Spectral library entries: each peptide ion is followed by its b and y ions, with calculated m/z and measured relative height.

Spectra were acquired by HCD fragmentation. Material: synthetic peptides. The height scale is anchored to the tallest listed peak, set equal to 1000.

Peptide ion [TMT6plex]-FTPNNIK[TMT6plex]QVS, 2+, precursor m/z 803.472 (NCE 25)
377.239=330 <b1> | 478.286=500 <b2> | 564.832=30 <y8^2> | 615.356=60 <y9^2> | 637.387=250 <b7^2> | 689.382=20 <b4> | 690.435=110 <y4> | 701.416=480 <b8^2> | 750.951=1000 <b9^2> | 916.509=40 <b6>
917.562=40 <y6> | 1128.657=220 <y8> | 1229.705=80 <y9>

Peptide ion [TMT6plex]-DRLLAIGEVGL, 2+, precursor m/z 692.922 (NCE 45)
132.102=390 <y1> | 189.123=470 <y2> | 288.192=60 <y3> | 345.197=210 <b1> | 399.755=460 <b5^2> | 456.297=220 <b6^2> | 484.808=630 <b7^2> | 501.298=160 <b2> | 549.329=1000 <b8^2> | 598.864=40 <b9^2>
614.382=60 <b3> | 627.374=50 <b10^2> | 727.466=160 <b4> | 798.503=310 <b5> | 911.588=70 <b6> | 968.609=220 <b7> | 1040.646=60 <y10> | 1097.652=310 <b8>

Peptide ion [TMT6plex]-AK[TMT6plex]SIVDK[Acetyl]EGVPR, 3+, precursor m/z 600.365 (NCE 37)
175.119=230 <y1> | 272.172=370 <y2> | 301.207=130 <b1> | 329.736=140 <b2^2> | 371.240=40 <y3> | 373.252=340 <b3^2> | 428.262=580 <y4> | 429.794=440 <b4^2> | 479.328=280 <b5^2> | 536.842=1000 <b6^2>
557.304=130 <y5> | 621.895=290 <b7^2> | 658.465=20 <b2> | 686.416=310 <b8^2> | 714.927=480 <b9^2> | 727.410=620 <y6> | 745.497=20 <b3> | 749.943=80 <y11^2> | 764.461=100 <b10^2> | 812.987=80 <b11^2>
842.437=190 <y7> | 858.581=30 <b4> | 941.505=160 <y8> | 957.650=20 <b5> | 1054.589=30 <y9> | 1072.677=30 <b6> | 1141.621=60 <y10>

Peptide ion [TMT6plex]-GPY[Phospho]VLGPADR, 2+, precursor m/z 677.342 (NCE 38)
175.119=1000 <y1> | 287.192=520 <b1> | 290.146=100 <y2> | 458.236=210 <y4> | 515.257=360 <y5> | 534.250=90 <y9^2> | 627.274=110 <b3> | 628.341=450 <y6> | 726.343=400 <b4> | 839.427=350 <b5>
896.448=390 <b6> | 1064.538=50 <b8> | 1067.492=310 <y9> | 1179.565=330 <b9>

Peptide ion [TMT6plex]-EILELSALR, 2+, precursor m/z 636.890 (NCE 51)
175.119=860 <y1> | 288.203=70 <y2> | 359.213=1000 <b1> | 446.272=70 <y4> | 472.297=830 <b2> | 559.356=160 <y5> | 585.381=620 <b3> | 688.399=40 <y6> | 714.424=760 <b4> | 801.483=50 <y7>
827.508=110 <b5> | 914.567=70 <y8>

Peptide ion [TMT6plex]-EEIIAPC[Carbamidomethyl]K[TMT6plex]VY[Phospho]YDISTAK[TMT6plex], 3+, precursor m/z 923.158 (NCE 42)
359.213=320 <b1> | 376.276=470 <y1> | 447.313=210 <y2> | 488.255=1000 <b2> | 548.361=130 <y3> | 601.339=720 <b3> | 635.393=220 <y4> | 700.405=80 <b8^2> | 714.424=560 <b4> | 748.477=250 <y5>
749.939=80 <b9^2> | 785.461=410 <b5> | 863.504=100 <y6> | 1010.499=50 <b12^2> | 1026.567=80 <y7> | 1027.525=50 <y13^2> | 1269.597=60 <y8>

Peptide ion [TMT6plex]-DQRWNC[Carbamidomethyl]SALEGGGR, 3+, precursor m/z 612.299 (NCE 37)
175.119=300 <y1> | 232.140=20 <y2> | 289.162=30 <y3> | 315.182=90 <b3^2> | 345.197=490 <b1> | 346.183=350 <y4> | 408.222=20 <b4^2> | 465.243=40 <b5^2> | 473.256=40 <b2> | 475.226=190 <y5>
545.258=30 <b6^2> | 588.310=180 <y6> | 588.775=90 <b7^2> | 624.293=260 <b8^2> | 629.357=30 <b3> | 659.347=190 <y7> | 680.835=210 <b9^2> | 681.820=30 <y12^2> | 745.356=250 <b10^2> | 745.849=1000 <y13^2>
773.867=90 <b11^2> | 802.378=100 <b12^2> | 815.436=30 <b4> | 830.889=150 <b13^2> | 906.410=110 <y9> | 1020.453=90 <y10> | 1206.532=80 <y11> | 1247.579=20 <b8>

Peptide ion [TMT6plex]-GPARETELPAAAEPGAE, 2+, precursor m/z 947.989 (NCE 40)
148.060=360 <y1> | 219.098=230 <y2> | 276.119=200 <y3> | 287.192=100 <b1> | 373.172=940 <y4> | 455.282=50 <b3> | 542.303=300 <b8^2> | 590.830=440 <b9^2> | 611.383=60 <b4> | 626.348=1000 <b10^2>
661.867=940 <b11^2> | 697.385=310 <b12^2> | 740.425=50 <b5> | 761.907=170 <b13^2> | 970.516=370 <b7> | 1083.600=160 <b8> | 1251.689=60 <b10> | 1322.727=60 <b11> | 1393.764=40 <b12> | 1522.806=50 <b13>

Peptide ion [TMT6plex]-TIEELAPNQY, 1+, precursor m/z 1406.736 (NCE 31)
310.140=20 <y2> | 331.218=110 <b1> | 424.183=10 <y3> | 444.302=100 <b2> | 521.235=100 <y4> | 573.345=220 <b3> | 592.273=30 <y5> | 702.387=850 <b4> | 815.471=1000 <b5> | 886.508=980 <b6>
983.561=10 <b7> | 1097.604=50 <b8> | 1225.663=30 <b9>

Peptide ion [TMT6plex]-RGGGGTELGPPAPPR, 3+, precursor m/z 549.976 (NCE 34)
175.119=160 <y1> | 185.116=20 <y3^2> | 193.639=10 <b1^2> | 269.161=170 <y5^2> | 272.172=50 <y2> | 307.682=20 <b5^2> | 317.687=240 <y6^2> | 358.206=70 <b6^2> | 369.224=310 <y3> | 386.271=40 <b1>
422.727=680 <b7^2> | 440.262=150 <y4> | 479.269=150 <b8^2> | 507.780=410 <b9^2> | 537.314=1000 <y5> | 556.307=140 <b10^2> | 604.833=40 <b11^2> | 614.357=20 <b5> | 634.367=300 <y6> | 640.351=60 <b12^2>
691.389=410 <y7> | 715.405=60 <b6> | 737.404=10 <b14^2> | 804.473=110 <y8> | 844.447=370 <b7> | 933.515=20 <y9> | 957.531=70 <b8> | 1014.553=230 <b9>

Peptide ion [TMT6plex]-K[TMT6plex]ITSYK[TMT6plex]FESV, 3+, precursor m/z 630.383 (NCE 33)
118.086=130 <y1> | 205.118=391 <y2> | 294.218=913 <b1^2> | 350.760=826 <b2^2> | 401.284=1000 <b3^2> | 444.800=478 <b4^2> | 526.331=217 <b5^2> | 587.428=174 <b1> | 704.960=304 <b6^2> | 778.494=87 <b7^2>
838.487=217 <y5> | 843.016=217 <b8^2> | 886.532=43 <b9^2> | 888.592=43 <b4> | 1001.551=174 <y6> | 1051.655=43 <b5> | 1088.583=304 <y7> | 1189.630=261 <y8>

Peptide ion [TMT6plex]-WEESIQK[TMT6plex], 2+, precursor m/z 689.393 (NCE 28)
376.276=1000 <y1> | 416.250=750 <b1> | 417.250=150 <y5^2> | 504.334=950 <y2> | 545.292=880 <b2> | 617.418=400 <y3> | 674.335=810 <b3> | 704.450=830 <y4> | 761.367=890 <b4> | 833.493=690 <y5>
874.451=610 <b5> | 962.536=930 <y6> | 1002.509=510 <b6>

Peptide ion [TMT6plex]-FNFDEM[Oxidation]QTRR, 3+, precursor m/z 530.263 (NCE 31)
166.114=20 <y2^2> | 175.119=260 <y1> | 216.638=10 <y3^2> | 280.667=50 <y4^2> | 331.220=10 <y2> | 354.185=190 <y5^2> | 377.239=70 <b1> | 418.706=700 <y6^2> | 432.268=20 <y3> | 491.282=240 <b2>
549.753=10 <y8^2> | 560.326=30 <y4> | 606.775=20 <y9^2> | 638.350=140 <b3> | 707.362=40 <y5> | 707.835=130 <b9^2> | 753.377=1000 <b4> | 882.419=270 <b5> | 1029.455=10 <b6>